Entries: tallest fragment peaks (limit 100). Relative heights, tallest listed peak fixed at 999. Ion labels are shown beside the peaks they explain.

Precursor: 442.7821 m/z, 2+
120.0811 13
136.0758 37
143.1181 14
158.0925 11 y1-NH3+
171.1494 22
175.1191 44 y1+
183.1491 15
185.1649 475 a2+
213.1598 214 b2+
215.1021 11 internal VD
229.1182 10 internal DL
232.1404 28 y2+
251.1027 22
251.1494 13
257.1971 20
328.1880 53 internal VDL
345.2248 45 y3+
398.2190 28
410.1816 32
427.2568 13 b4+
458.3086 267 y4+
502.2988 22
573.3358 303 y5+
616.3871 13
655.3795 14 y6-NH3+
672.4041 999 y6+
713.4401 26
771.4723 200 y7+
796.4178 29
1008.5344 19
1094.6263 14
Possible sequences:
- IVVDLIGR: 99%
Modified residues: none
Chemical formula: C40H73N11O11
Precursor mass error: +0.6 ppm
Explained intensity: 89%
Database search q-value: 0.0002
Protein's organism: Acanthamoeba castellanii
Observed mass: 883.550 Da

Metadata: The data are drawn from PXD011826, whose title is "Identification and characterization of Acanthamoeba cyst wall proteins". Source species: Acanthamoeba castellanii str. Neff. The sample: strain: Neff; material: purified mature cyst walls. The peptides result from digestion with trypsin.